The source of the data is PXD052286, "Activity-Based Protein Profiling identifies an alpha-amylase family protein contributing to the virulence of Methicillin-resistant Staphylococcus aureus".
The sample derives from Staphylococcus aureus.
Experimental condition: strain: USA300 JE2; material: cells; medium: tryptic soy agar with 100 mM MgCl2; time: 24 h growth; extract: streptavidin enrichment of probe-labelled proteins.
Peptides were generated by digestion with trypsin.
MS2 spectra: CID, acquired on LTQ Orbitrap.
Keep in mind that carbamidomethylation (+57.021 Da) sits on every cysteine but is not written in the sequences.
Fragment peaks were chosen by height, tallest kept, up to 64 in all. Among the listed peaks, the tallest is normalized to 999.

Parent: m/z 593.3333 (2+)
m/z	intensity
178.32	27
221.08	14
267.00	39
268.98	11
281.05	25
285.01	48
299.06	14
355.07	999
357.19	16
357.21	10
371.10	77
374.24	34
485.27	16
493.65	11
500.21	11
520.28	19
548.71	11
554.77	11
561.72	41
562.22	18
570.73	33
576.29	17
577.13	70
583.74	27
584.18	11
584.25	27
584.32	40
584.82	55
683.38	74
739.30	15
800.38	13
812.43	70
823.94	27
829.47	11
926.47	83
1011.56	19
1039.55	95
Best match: RAEQVVENIK
P(correct): 99%
Chemical formula: C50H88N16O17 | Calculated mass: 1184.6513 Da | Precursor mass error: +0.6 ppm | Bond coverage: 6 of 9 | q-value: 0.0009 | From protein: Aldo-keto reductase (iolS, A0A0U1MF10) | Residues: 281-290 | Measured neutral mass: 1184.652 Da | Stretches of unproven order: R1-E3, Q4-V5
Annotation: 357.19 b3 | 357.21 y3-NH3 | 374.24 y3 | 485.27 y4-H2O | 520.28 b9^2 | 584.32 b5 | 584.82 p-NH3^2 | 683.38 b6 | 812.43 b7 | 829.47 y7 | 926.47 b8 | 1011.56 a9 | 1039.55 b9